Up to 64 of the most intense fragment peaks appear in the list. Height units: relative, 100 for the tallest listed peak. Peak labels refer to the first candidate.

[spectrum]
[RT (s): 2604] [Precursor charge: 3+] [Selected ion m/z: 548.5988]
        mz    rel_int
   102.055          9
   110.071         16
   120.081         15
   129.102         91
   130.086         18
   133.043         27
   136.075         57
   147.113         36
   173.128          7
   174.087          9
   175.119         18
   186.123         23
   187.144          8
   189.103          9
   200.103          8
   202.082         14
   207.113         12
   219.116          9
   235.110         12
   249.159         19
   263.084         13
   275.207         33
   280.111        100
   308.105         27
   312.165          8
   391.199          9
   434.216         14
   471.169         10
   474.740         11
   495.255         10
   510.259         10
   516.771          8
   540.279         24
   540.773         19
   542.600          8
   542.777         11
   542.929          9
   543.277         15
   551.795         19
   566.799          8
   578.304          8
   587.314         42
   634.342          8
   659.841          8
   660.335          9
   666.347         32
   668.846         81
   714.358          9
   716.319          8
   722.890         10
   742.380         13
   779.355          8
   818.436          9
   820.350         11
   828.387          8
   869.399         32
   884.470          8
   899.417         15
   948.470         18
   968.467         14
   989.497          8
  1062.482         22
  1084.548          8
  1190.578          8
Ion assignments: y1 = 147.113, y2 = 275.207, y8 = 989.497, y8^2+ = 495.255, y9^2+ = 551.795, y10^2+ = 587.314, y11^2+ = 668.846, y12^2+ = 742.380, b2 = 308.105, b3 = 471.169, y1-H2O = 129.102, y1-NH3 = 130.086, y9-NH3^2+ = 543.277, y10-H2O^2+ = 578.304, y11-H2O^2+ = 659.841, y11-NH3^2+ = 660.335, a1 = 133.043, a2 = 280.111, prec-H2O^3+ = 542.600, imm. E = 102.055, imm. F = 120.081, imm. Y = 136.075, prec-H2O^3+ iso1 = 542.929
Likeliest peptide: C(+57.02)FYALEQDRADKK, probability 0.99
Intensity explained: 55% | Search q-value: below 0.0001 | Residues the ladder does not order: E6-D11

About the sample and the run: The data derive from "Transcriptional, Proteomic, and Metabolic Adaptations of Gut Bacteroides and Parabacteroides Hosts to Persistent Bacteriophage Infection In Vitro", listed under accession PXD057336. Proteolytic enzyme: trypsin. MS/MS on Orbitrap Exploris 480, fragmentation by HCD.